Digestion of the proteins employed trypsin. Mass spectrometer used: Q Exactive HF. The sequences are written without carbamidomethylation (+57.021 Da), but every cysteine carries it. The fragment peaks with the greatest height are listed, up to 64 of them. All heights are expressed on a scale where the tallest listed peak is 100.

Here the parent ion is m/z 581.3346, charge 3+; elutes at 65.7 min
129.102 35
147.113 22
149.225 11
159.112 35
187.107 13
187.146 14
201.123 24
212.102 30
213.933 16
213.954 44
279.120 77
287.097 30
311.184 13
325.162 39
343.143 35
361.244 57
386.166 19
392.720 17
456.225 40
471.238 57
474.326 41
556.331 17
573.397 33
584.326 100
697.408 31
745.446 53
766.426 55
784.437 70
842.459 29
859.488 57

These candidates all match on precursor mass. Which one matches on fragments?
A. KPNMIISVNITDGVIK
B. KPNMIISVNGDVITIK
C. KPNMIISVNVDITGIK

B; KPNMIISVNGDVITIK. The number of matched b and y ions is 8 for A, 11 for B and 9 for C.

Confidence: high, 99%
Identified fragments:
y1-H2O: 129.102
y1: 147.113
internal SV-CO: 159.112
internal SV: 187.107
internal IS: 201.123
internal PN: 212.102
internal NGD: 287.097
internal PNM: 343.143
y3: 361.244
internal VNGD: 386.166
b7²⁺: 392.720
internal PNMI: 456.225
b4: 471.238
y4: 474.326
a5: 556.331
y5: 573.397
b5: 584.326
b6: 697.408
y7: 745.446
b7-H2O: 766.426
b7: 784.437
y8-NH3: 842.459
y8: 859.488